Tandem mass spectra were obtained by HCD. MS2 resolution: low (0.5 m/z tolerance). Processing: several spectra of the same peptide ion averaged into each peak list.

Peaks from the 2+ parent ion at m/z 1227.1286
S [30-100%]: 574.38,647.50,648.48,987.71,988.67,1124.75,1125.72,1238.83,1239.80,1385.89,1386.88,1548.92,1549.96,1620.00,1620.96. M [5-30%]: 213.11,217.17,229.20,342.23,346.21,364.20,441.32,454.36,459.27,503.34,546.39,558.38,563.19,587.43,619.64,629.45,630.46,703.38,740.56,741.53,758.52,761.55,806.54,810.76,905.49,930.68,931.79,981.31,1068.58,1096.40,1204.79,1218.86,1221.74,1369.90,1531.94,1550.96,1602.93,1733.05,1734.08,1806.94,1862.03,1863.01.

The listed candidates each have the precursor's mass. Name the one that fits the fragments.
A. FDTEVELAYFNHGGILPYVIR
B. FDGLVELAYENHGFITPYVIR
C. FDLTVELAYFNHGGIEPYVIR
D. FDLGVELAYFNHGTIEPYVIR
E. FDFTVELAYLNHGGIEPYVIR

Candidate A.

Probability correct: 99%
Fragment annotation:
mz,ion
346.21,b3-H2O
364.20,b3
563.19,y10++
574.38,b5-H2O
629.45,y5-H2O
630.46,y5-NH3
647.50,y5
648.48,y5 13C
703.38,b6-H2O
806.54,a7
810.76,y14++
905.49,b8
930.68,y8
981.31,y17++
987.71,y9
988.67,y9 13C
1068.58,b9
1096.40,y19++
1124.75,y10
1125.72,y10 13C
1221.74,y11-NH3
1238.83,y11
1239.80,y11 13C
1385.89,y12
1386.88,y12 13C
1531.94,y13-NH3
1548.92,y13
1549.96,y13 13C
1602.93,y14-NH3
1620.00,y14
1620.96,y14 13C
1733.05,y15
1734.08,y15 13C
1806.94,b16
1862.03,y16
1863.01,y16 13C